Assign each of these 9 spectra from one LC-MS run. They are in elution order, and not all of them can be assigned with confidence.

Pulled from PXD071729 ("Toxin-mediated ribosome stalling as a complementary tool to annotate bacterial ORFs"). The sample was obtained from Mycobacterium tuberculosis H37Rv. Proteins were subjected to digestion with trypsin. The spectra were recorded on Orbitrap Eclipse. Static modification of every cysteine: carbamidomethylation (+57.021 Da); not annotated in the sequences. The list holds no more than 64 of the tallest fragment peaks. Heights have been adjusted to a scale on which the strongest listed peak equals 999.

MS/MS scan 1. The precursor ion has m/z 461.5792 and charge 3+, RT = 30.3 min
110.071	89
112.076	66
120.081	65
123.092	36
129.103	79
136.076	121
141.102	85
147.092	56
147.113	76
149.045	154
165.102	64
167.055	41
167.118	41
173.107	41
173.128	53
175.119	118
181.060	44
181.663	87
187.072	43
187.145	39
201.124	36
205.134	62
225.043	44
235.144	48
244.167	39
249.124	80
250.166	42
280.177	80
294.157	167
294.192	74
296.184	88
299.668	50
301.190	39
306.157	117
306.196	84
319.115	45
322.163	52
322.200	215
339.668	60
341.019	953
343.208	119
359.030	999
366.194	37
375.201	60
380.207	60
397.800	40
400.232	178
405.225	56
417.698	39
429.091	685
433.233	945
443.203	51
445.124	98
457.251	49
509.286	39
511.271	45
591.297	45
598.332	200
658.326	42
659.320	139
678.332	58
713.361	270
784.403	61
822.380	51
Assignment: RPTATADAPTPGAR isolated at M+1 (prob. 70%)
Peaks accounted for:
110.071	89	none
112.076	66	none
120.081	65	none
123.092	36	none
129.103	79	none
136.076	121	none
141.102	85	none
147.092	56	none
147.113	76	none
149.045	154	none
165.102	64	none
167.055	41	none
167.118	41	none
173.107	41	none
173.128	53	none
175.119	118	y1
181.060	44	none
181.663	87	none
187.072	43	none
187.145	39	none
201.124	36	none
205.134	62	none
225.043	44	none
235.144	48	none
244.167	39	none
249.124	80	none
250.166	42	none
280.177	80	none
294.157	167	none
294.192	74	none
296.184	88	none
299.668	50	b6++
301.190	39	none
306.157	117	none
306.196	84	none
319.115	45	none
322.163	52	none
322.200	215	none
339.668	60	none
341.019	953	none
343.208	119	none
359.030	999	none
366.194	37	none
375.201	60	none
380.207	60	none
397.800	40	none
400.232	178	y4
405.225	56	none
417.698	39	none
429.091	685	none
433.233	945	none
443.203	51	none
445.124	98	none
457.251	49	none
509.286	39	b5-H2O
511.271	45	none
591.297	45	none
598.332	200	b6
658.326	42	none
659.320	139	none
678.332	58	none
713.361	270	b7
784.403	61	b8
822.380	51	none

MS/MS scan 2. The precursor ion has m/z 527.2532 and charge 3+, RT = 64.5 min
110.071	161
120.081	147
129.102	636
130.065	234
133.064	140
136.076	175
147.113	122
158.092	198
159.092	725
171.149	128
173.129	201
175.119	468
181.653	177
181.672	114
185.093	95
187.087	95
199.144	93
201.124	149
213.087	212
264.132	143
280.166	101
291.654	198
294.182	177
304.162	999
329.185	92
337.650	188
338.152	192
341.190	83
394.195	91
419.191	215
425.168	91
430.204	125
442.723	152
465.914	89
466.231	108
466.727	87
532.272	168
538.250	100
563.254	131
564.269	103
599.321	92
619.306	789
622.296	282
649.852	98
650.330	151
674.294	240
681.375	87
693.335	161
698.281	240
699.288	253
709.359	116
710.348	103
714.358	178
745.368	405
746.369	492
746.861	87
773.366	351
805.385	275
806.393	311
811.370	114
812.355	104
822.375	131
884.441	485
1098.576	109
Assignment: SGERPM[Oxidation]VWSLDER isolated at M+2 (prob. 99%)
Protein match: Replicative DNA helicase DnaB (dnaB, P9WMR3); Organism: Mycobacterium tuberculosis
Peaks accounted for:
110.071	161	none
120.081	147	none
129.102	636	none
130.065	234	none
133.064	140	none
136.076	175	none
147.113	122	none
158.092	198	y1-NH3
159.092	725	W immonium
171.149	128	none
173.129	201	none
175.119	468	y1
181.653	177	none
181.672	114	none
185.093	95	none
187.087	95	none
199.144	93	none
201.124	149	none
213.087	212	none
264.132	143	b5++
280.166	101	none
291.654	198	none
294.182	177	none
304.162	999	y2
329.185	92	none
337.650	188	b6++
338.152	192	b6++ M+1
341.190	83	none
394.195	91	y6-H2O++
419.191	215	y3
425.168	91	none
430.204	125	b4
442.723	152	none
465.914	89	none
466.231	108	none
466.727	87	none
532.272	168	y4
538.250	100	none
563.254	131	none
564.269	103	none
599.321	92	none
619.306	789	y5
622.296	282	none
649.852	98	none
650.330	151	none
674.294	240	b6
681.375	87	none
693.335	161	none
698.281	240	none
699.288	253	none
709.359	116	b7-CH4SO
710.348	103	none
714.358	178	none
745.368	405	a7
746.369	492	a7 M+1
746.861	87	none
773.366	351	b7
805.385	275	y6
806.393	311	y6 M+1
811.370	114	none
812.355	104	none
822.375	131	none
884.441	485	none
1098.576	109	none

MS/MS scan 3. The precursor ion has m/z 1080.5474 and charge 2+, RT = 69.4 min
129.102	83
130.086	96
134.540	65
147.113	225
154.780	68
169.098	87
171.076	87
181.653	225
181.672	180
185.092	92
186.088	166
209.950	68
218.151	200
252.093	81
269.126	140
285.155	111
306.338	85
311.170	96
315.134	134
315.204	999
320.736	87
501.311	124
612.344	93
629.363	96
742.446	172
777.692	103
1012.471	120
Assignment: LGQTTSTEDAEGQVLQSVPAK isolated at M+1 (prob. 90%)
Protein match: tRNA pseudouridine synthase B (truB, P9WHP7); Organism: Mycobacterium tuberculosis
Peaks accounted for:
129.102	83	y1-H2O
130.086	96	y1-NH3
134.540	65	none
147.113	225	y1
154.780	68	none
169.098	87	internal-PA
171.076	87	none
181.653	225	none
181.672	180	none
185.092	92	none
186.088	166	internal-GQ
209.950	68	none
218.151	200	y2
252.093	81	none
269.126	140	none
285.155	111	internal-GQV
306.338	85	none
311.170	96	none
315.134	134	none
315.204	999	y3
320.736	87	none
501.311	124	y5
612.344	93	y6-NH3
629.363	96	y6
742.446	172	y7
777.692	103	none
1012.471	120	none

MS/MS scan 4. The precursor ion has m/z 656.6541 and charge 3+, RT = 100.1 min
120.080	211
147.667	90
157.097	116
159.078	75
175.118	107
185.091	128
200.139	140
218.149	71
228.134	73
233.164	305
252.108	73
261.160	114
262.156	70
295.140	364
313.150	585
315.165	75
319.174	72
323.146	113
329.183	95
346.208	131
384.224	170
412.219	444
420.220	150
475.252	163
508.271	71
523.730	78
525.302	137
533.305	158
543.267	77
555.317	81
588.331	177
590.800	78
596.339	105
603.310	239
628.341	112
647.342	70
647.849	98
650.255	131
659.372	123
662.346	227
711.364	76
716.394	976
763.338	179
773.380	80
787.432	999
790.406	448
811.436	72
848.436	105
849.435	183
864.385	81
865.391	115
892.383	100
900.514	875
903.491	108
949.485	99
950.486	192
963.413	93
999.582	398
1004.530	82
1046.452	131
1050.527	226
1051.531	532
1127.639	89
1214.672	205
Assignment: NHAPDDIEATIQEITSGR isolated at M+1 (prob. 99%)
Protein match: Probable fatty-acid-AMP ligase FadD24 (Fatty-acid-AMP synthetase) (Fatty-acid-AMP synthase) (fadD24, O53903); Organism: Mycobacterium tuberculosis
Peaks accounted for:
120.080	211	none
147.667	90	none
157.097	116	none
159.078	75	none
175.118	107	y1
185.091	128	none
200.139	140	none
218.149	71	none
228.134	73	none
233.164	305	none
252.108	73	b2
261.160	114	none
262.156	70	none
295.140	364	none
313.150	585	none
315.165	75	none
319.174	72	y3
323.146	113	b3
329.183	95	none
346.208	131	none
384.224	170	none
412.219	444	none
420.220	150	y4
475.252	163	none
508.271	71	none
523.730	78	b10-H2O++
525.302	137	none
533.305	158	y5
543.267	77	none
555.317	81	none
588.331	177	none
590.800	78	none
596.339	105	none
603.310	239	none
628.341	112	none
647.342	70	none
647.849	98	none
650.255	131	b6
659.372	123	none
662.346	227	y6
711.364	76	none
716.394	976	none
763.338	179	b7
773.380	80	y7-NH3
787.432	999	none
790.406	448	y7
811.436	72	none
848.436	105	none
849.435	183	y16-H2O++
864.385	81	a8
865.391	115	a8 M+1
892.383	100	b8
900.514	875	none
903.491	108	y8
949.485	99	none
950.486	192	none
963.413	93	b9
999.582	398	none
1004.530	82	y9
1046.452	131	b10-H2O
1050.527	226	none
1051.531	532	none
1127.639	89	none
1214.672	205	none

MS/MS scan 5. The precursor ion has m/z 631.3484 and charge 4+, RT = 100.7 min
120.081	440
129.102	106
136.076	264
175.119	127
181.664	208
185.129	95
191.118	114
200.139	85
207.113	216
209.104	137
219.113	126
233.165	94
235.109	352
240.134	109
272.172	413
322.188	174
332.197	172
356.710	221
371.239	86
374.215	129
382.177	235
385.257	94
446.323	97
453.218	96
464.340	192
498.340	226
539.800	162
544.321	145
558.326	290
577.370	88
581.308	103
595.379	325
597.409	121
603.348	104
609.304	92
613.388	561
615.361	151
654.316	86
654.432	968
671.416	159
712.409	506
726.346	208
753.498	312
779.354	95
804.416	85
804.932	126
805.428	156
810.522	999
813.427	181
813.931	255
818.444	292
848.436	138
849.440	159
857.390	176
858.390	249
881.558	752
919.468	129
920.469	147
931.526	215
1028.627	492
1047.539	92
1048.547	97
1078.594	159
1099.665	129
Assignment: AHLIDAARPFIFDTGLAPAAVGAAR isolated at M+1 (prob. 90%)
Protein match: 8-amino-7-oxononanoate synthase 1 (bioF1, P9WQ87); Organism: Mycobacterium tuberculosis
Peaks accounted for:
120.081	440	F immonium
129.102	106	none
136.076	264	none
175.119	127	y1
181.664	208	none
185.129	95	none
191.118	114	none
200.139	85	none
207.113	216	none
209.104	137	b2
219.113	126	none
233.165	94	none
235.109	352	none
240.134	109	none
272.172	413	none
322.188	174	b3
332.197	172	none
356.710	221	y8++
371.239	86	none
374.215	129	y4
382.177	235	none
385.257	94	none
446.323	97	none
453.218	96	none
464.340	192	none
498.340	226	none
539.800	162	none
544.321	145	y6
558.326	290	none
577.370	88	none
581.308	103	none
595.379	325	none
597.409	121	none
603.348	104	b11++
609.304	92	none
613.388	561	none
615.361	151	y7
654.316	86	none
654.432	968	none
671.416	159	none
712.409	506	y8
726.346	208	none
753.498	312	none
779.354	95	none
804.416	85	b15-H2O++
804.932	126	none
805.428	156	none
810.522	999	none
813.427	181	b15++
813.931	255	b15++ M+1
818.444	292	none
848.436	138	none
849.440	159	none
857.390	176	none
858.390	249	none
881.558	752	none
919.468	129	none
920.469	147	none
931.526	215	none
1028.627	492	none
1047.539	92	none
1048.547	97	none
1078.594	159	none
1099.665	129	none

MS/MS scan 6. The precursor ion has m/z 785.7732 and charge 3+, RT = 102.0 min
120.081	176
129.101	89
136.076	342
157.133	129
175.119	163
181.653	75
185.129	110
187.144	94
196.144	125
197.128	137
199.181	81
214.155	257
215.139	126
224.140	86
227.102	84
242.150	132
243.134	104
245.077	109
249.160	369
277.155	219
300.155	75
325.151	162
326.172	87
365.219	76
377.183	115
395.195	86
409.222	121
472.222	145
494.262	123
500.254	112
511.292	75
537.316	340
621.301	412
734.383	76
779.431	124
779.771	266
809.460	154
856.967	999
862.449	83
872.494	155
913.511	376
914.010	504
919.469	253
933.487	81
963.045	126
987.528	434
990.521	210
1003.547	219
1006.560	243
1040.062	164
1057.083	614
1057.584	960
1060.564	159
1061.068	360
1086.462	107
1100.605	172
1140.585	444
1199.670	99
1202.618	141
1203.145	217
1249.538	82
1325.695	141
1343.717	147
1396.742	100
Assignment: QITSVLPGRPPLATYFLPNNR isolated at M+1 (prob. 90%)
Protein match: Probable fatty acyl-CoA transferase Rv3272 (Rv3272, P96877); Organism: Mycobacterium tuberculosis
Peaks accounted for:
120.081	176	F immonium
129.101	89	none
136.076	342	Y immonium
157.133	129	none
175.119	163	y1
181.653	75	none
185.129	110	none
187.144	94	none
196.144	125	none
197.128	137	none
199.181	81	none
214.155	257	a2
215.139	126	none
224.140	86	b2-H2O
227.102	84	none
242.150	132	b2
243.134	104	none
245.077	109	none
249.160	369	none
277.155	219	none
300.155	75	none
325.151	162	none
326.172	87	b3-NH3
365.219	76	none
377.183	115	none
395.195	86	none
409.222	121	none
472.222	145	none
494.262	123	none
500.254	112	y4
511.292	75	b5-H2O
537.316	340	none
621.301	412	none
734.383	76	none
779.431	124	precursor-H2O+++
779.771	266	precursor-NH3+++
809.460	154	none
856.967	999	y15++
862.449	83	none
872.494	155	none
913.511	376	y16++
914.010	504	y16++ M+1
919.469	253	none
933.487	81	none
963.045	126	y17++
987.528	434	none
990.521	210	none
1003.547	219	none
1006.560	243	y18++
1040.062	164	none
1057.083	614	y19++
1057.584	960	y19++ M+1
1060.564	159	none
1061.068	360	none
1086.462	107	none
1100.605	172	none
1140.585	444	none
1199.670	99	none
1202.618	141	none
1203.145	217	none
1249.538	82	none
1325.695	141	none
1343.717	147	none
1396.742	100	none

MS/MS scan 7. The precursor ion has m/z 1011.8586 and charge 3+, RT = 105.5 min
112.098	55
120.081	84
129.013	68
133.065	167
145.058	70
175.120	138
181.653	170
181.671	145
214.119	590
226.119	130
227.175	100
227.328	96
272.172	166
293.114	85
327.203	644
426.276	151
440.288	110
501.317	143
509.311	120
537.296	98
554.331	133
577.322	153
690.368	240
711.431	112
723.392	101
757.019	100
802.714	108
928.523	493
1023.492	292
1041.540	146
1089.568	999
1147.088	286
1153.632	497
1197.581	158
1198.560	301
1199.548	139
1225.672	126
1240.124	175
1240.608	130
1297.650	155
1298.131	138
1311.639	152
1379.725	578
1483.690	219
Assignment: VNLLNWDPNGAAAGLFPEPQPSKDVVQR isolated at M+1 (prob. 90%)
Protein match: Probable respiratory nitrate reductase (Beta chain) NarH (narH, O06560); Organism: Mycobacterium tuberculosis
Peaks accounted for:
112.098	55	none
120.081	84	F immonium
129.013	68	none
133.065	167	none
145.058	70	none
175.120	138	y1
181.653	170	none
181.671	145	none
214.119	590	b2
226.119	130	internal-PQ
227.175	100	internal-LL
227.328	96	none
272.172	166	none
293.114	85	none
327.203	644	b3
426.276	151	none
440.288	110	b4
501.317	143	y4
509.311	120	none
537.296	98	none
554.331	133	b5
577.322	153	y10++
690.368	240	y12++
711.431	112	none
723.392	101	none
757.019	100	none
802.714	108	none
928.523	493	y8
1023.492	292	none
1041.540	146	none
1089.568	999	y21++
1147.088	286	y22++
1153.632	497	y10
1197.581	158	none
1198.560	301	none
1199.548	139	none
1225.672	126	none
1240.124	175	y23++
1240.608	130	none
1297.650	155	none
1298.131	138	none
1311.639	152	none
1379.725	578	y12
1483.690	219	none

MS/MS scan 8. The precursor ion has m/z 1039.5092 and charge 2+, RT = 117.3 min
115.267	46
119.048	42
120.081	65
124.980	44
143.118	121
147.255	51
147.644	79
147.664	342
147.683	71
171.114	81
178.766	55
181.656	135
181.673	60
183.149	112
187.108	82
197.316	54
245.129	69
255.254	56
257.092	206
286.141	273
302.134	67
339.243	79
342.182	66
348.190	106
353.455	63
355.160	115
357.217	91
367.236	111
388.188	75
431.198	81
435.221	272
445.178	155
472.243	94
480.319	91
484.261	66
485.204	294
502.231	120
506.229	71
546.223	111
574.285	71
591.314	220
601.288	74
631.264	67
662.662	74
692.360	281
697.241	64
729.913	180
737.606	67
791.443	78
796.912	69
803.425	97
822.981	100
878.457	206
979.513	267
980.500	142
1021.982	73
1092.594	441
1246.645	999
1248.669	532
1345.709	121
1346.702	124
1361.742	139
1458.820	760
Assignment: TPMTDWVPEDIFQTALGR isolated at M+1 (prob. 60%)
Peaks accounted for:
115.267	46	none
119.048	42	none
120.081	65	F immonium
124.980	44	none
143.118	121	none
147.255	51	none
147.644	79	none
147.664	342	none
147.683	71	none
171.114	81	a2
178.766	55	none
181.656	135	none
181.673	60	none
183.149	112	none
187.108	82	none
197.316	54	none
245.129	69	none
255.254	56	none
257.092	206	none
286.141	273	none
302.134	67	none
339.243	79	none
342.182	66	none
348.190	106	none
353.455	63	none
355.160	115	none
357.217	91	none
367.236	111	none
388.188	75	none
431.198	81	b4
435.221	272	none
445.178	155	none
472.243	94	none
480.319	91	none
484.261	66	none
485.204	294	none
502.231	120	none
506.229	71	none
546.223	111	b5
574.285	71	none
591.314	220	none
601.288	74	none
631.264	67	none
662.662	74	none
692.360	281	none
697.241	64	none
729.913	180	none
737.606	67	none
791.443	78	none
796.912	69	none
803.425	97	none
822.981	100	none
878.457	206	none
979.513	267	none
980.500	142	none
1021.982	73	none
1092.594	441	none
1246.645	999	y11
1248.669	532	none
1345.709	121	y12
1346.702	124	y12 M+1
1361.742	139	none
1458.820	760	none

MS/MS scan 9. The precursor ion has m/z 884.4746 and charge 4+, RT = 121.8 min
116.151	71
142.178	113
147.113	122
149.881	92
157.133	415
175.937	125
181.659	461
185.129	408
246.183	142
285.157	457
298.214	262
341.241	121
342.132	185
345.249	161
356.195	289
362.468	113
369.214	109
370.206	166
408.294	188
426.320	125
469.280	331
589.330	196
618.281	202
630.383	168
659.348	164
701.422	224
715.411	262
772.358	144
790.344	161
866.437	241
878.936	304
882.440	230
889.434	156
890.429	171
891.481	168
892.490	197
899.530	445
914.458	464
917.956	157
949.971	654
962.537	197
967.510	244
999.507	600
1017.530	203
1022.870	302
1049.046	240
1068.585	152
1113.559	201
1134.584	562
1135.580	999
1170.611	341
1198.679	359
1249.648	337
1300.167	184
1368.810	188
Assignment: VNAIAPGSILTSALEVVAANDELRAPM[Oxidation]EQATPLR isolated at M+1 (prob. 60%)
Peaks accounted for:
116.151	71	none
142.178	113	none
147.113	122	none
149.881	92	none
157.133	415	none
175.937	125	none
181.659	461	none
185.129	408	none
246.183	142	none
285.157	457	b3
298.214	262	none
341.241	121	none
342.132	185	none
345.249	161	none
356.195	289	internal-VAAN
362.468	113	none
369.214	109	none
370.206	166	internal-NAIA
408.294	188	none
426.320	125	none
469.280	331	b5
589.330	196	none
618.281	202	none
630.383	168	none
659.348	164	none
701.422	224	none
715.411	262	none
772.358	144	none
790.344	161	none
866.437	241	none
878.936	304	y15++
882.440	230	none
889.434	156	none
890.429	171	none
891.481	168	none
892.490	197	none
899.530	445	none
914.458	464	y16++
917.956	157	none
949.971	654	y17++
962.537	197	none
967.510	244	y18-CH4SO++
999.507	600	y18++
1017.530	203	none
1022.870	302	none
1049.046	240	y19++
1068.585	152	none
1113.559	201	y20++
1134.584	562	none
1135.580	999	none
1170.611	341	none
1198.679	359	none
1249.648	337	none
1300.167	184	none
1368.810	188	none